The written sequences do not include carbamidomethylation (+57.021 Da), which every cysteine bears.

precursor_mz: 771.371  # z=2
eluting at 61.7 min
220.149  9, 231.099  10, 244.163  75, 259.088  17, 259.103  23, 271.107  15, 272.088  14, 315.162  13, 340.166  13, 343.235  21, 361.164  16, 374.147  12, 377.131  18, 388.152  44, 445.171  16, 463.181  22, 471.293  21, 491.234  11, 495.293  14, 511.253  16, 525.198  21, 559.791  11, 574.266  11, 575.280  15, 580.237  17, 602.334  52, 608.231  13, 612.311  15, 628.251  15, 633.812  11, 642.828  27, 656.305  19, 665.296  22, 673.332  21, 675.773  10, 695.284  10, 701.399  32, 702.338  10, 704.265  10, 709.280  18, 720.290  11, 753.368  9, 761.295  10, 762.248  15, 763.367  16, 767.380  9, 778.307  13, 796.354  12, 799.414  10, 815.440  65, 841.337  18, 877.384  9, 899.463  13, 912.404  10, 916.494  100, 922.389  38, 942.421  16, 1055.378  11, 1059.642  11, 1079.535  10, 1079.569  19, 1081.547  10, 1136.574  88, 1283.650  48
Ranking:
- EEFGYTNVMQVPK	0.99
Modified residues: none
Calculated mass: 1540.7232 Da
Share of listed intensity explained: 56%
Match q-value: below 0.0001
Precursor neutral mass: 1540.727 Da
Annotated peaks: 244.163 -> y2 | 343.235 -> y3 | 471.293 -> y4 | 602.334 -> y5 | 701.399 -> y6 | 815.440 -> y7 | 916.494 -> y8 | 1079.569 -> y9 | 1136.574 -> y10 | 1283.650 -> y11 | 259.088 -> b2 | 463.181 -> b4 | 841.337 -> b7 | 899.463 -> y8-NH3 | 559.791 -> y10-H2O(2+) | 633.812 -> y11-NH3(2+) | 388.152 -> b3-H2O | 445.171 -> b4-H2O | 608.231 -> b5-H2O | 709.280 -> b6-H2O | 922.389 -> b8-H2O | 231.099 -> a2

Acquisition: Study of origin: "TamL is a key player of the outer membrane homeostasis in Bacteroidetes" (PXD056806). The biological source of the sample is Flavobacterium johnsoniae. Experimental condition: medium: CYE medium. Digestion was done with trypsin. Instrument used: timsTOF Pro.